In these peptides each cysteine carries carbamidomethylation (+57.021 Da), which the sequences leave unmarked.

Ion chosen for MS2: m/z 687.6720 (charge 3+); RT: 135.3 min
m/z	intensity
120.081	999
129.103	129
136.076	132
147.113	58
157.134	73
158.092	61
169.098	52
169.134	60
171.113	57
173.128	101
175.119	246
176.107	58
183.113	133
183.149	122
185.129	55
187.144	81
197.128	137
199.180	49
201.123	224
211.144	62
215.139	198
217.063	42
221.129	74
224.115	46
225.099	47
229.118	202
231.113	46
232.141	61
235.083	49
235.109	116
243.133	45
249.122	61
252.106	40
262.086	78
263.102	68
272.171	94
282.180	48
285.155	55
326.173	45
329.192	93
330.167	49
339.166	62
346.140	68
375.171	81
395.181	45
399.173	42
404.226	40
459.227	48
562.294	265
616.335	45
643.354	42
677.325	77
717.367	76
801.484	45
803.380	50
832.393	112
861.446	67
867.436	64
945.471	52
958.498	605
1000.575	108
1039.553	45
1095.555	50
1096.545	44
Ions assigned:
- y1+ +R, 175.119
- y3+ +TQ, 404.226
- y5+ +AS, 562.294
- y6+ +D, 677.325
- y6++, 339.166
- y8+ +AI, 861.446
- y9+ +P, 958.498
- y10+ +H, 1095.555
- b2+ +LD, 229.118
- y1-NH3+, 158.092
- b4-H2O+, 459.227
- a2+, 201.123
- internal AI-CO, 157.134
- internal PA, 169.098
- internal AI, 185.129
- internal TI-CO, 187.144
- internal TI-H2O, 197.128
- internal TI, 215.139
- internal FT-CO, 221.129
- internal FT-H2O, 231.113
- internal DF-CO, 235.109
- internal FT, 249.122
- internal DF, 263.102
- internal PAI, 282.180
- internal TID, 330.167
- imm. F, 120.081
Plausible peptides:
1. LDFTIDFNHPAIDASTQR (confidence 90%)
Modifications: none; Theoretical neutral mass: 2059.9963 Da; Bonds covered: 8 of 17; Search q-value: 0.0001; Protein's organism: Proteus mirabilis; Measured neutral mass: 2059.994 Da; Residues the ladder does not order: L1-D2, F3-N8, A11-I12, A14-S15, T16-Q17

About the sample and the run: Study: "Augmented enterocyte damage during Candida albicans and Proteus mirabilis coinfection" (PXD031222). The study's record names Candida albicans and Proteus mirabilis HI4320. The protease here was trypsin. The mass spectrometer was Q Exactive HF.